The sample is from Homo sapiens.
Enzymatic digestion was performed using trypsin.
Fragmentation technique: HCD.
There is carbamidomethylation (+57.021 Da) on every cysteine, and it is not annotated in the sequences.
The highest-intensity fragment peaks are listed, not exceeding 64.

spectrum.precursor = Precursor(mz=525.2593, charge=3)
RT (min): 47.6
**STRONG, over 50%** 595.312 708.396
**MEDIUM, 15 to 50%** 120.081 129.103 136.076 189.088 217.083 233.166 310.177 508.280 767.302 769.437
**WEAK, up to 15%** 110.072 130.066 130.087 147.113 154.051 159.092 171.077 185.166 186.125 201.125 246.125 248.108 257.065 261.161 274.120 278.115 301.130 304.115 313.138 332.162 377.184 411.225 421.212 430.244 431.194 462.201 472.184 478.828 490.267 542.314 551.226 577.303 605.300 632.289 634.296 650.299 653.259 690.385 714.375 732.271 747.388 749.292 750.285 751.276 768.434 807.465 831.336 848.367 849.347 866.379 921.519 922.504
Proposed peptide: SQ[Deamidated]SWYNVLSPTYK
Reliability: confident
Also possible: none found
Modified residues: deamidation on Q2
Molecular formula: C73H104N16O23
Matched intensity: 74%
Protein's organism: Homo sapiens
Precursor neutral mass: 1572.756 Da
Fragment annotation: 129.10 (y1-H2O), 130.09 (y1-NH3), 136.08 (immonium Y), 147.11 (y1), 159.09 (immonium W), 189.09 (a2), 201.13 (internal LS), 217.08 (b2), 246.13 (internal SW-CO), 274.12 (internal SW), 278.12 (internal YN), 304.12 (b3), 310.18 (y2), 377.18 (internal YNV), 411.23 (y3), 472.18 (b4-H2O), 490.27 (y4-H2O), 508.28 (y4), 551.23 (internal SWYN), 577.30 (y5-H2O), 595.31 (y5), 653.26 (b5), 690.39 (y6-H2O), 708.40 (y6), 749.29 (b6-H2O), 767.30 (b6), 807.47 (y7), 848.37 (b7-H2O), 849.35 (b7-NH3), 866.38 (b7)